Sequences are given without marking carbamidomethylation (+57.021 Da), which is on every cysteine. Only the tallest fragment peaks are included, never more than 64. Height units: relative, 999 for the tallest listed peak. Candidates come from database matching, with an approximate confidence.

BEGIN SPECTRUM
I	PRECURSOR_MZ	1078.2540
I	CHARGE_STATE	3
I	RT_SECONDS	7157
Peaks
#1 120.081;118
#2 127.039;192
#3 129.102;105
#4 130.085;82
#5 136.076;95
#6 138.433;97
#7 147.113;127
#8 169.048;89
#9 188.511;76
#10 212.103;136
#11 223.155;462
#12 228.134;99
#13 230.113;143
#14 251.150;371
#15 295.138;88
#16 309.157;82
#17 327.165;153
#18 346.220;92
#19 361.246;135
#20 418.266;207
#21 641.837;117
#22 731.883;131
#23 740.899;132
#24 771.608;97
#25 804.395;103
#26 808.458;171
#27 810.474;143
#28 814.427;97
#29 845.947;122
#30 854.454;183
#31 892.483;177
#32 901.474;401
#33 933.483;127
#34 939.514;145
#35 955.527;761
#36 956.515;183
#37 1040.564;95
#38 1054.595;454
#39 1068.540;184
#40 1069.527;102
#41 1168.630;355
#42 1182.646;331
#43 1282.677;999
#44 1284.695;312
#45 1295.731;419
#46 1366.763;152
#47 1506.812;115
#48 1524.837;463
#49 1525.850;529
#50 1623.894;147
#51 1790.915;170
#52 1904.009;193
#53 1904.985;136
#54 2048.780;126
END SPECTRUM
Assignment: RLLEQGLETQNPTQVGTALQVFYNLGTLK via the M+1 peak
Assignment confidence: 90%
Alternatives: none in contention
PTMs: none; Theoretical neutral mass: 3230.7299 Da; Explained intensity: 67%; Cleavages seen: 17 of 28; Source protein: Conserved oligomeric Golgi complex subunit 5 (COG5, Q9UP83); Position in protein: 245-273; Order not fixed by the main ion series: R1-L7, P12-T13, G16-T17, Y23-L25, T27-L28
Assignments: Imm-F at 120.081; y1-H2O at 129.102; y1-NH3 at 130.085; Imm-Y at 136.076; y1 at 147.113; int(NP) at 212.103; int(QV) at 228.134; int(TQ) at 230.113; int(PTQ-H2O) at 309.157; int(PTQ) at 327.165; y3 at 361.246; y4 at 418.266; b11^2+ at 641.837; b13-H2O^2+ at 731.883; b13^2+ at 740.899; y7 at 808.458; b7 at 810.474; b15-NH3^2+ at 845.947; b15^2+ at 854.454; b17^2+ at 933.483; b8 at 939.514; y8 at 955.527; b9 at 1040.564; y9 at 1054.595; b10 at 1168.630; y10 at 1182.646; b11 at 1282.677; y11 at 1295.731; y12 at 1366.763; y14-H2O at 1506.812; y14 at 1524.837; y14 isotope at 1525.850; y15 at 1623.894

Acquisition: Organism(s): Homo sapiens. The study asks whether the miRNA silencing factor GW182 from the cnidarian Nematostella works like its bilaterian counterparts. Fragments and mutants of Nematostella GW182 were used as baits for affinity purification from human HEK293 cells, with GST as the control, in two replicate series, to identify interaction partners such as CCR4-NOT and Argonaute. Sample details: strain: HEK293; material: cells; method: affinity purification LC-MS/MS, Q Exactive. enzyme=trypsin. The method of fragmentation was HCD.